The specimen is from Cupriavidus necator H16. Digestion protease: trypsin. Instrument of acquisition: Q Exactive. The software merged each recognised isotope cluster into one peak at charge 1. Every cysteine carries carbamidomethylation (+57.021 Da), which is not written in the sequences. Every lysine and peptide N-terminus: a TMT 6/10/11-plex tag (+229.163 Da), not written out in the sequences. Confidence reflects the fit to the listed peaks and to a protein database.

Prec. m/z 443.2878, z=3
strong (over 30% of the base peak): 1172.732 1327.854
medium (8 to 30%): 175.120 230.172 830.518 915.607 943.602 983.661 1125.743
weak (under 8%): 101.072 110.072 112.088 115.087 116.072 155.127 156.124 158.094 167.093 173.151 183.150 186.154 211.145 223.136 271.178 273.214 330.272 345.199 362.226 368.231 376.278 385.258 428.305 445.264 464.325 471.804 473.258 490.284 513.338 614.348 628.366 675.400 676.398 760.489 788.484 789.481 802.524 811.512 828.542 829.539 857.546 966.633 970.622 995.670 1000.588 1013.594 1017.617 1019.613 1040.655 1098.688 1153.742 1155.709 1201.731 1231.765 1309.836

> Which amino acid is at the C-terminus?
The residue is arginine (R).

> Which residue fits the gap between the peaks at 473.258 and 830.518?
A difference of 357.260 is observed; it matches lysine (K) with a TMT 6/10/11-plex tag, residue mass 357.258.

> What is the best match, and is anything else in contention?
- DQKLPIR (0.99)

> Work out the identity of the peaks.
1327.854 (p), 175.120 (y1), 943.602 (b4), 830.518 (b3), 915.607 (a4), 230.172 (intact tag), 983.661 (y6), 1125.743 (a6), 345.199 (b1), 1153.742 (b6), 802.524 (a3), 1040.655 (b5), 385.258 (y3), 368.231 (y3-NH3), 473.258 (b2), 158.094 (y1-NH3), 112.088 (R-NH3 immonium), 445.264 (a2), 271.178 (y2-NH3), 966.633 (y6-NH3), 428.305 (y5++), 101.072 (Q immonium)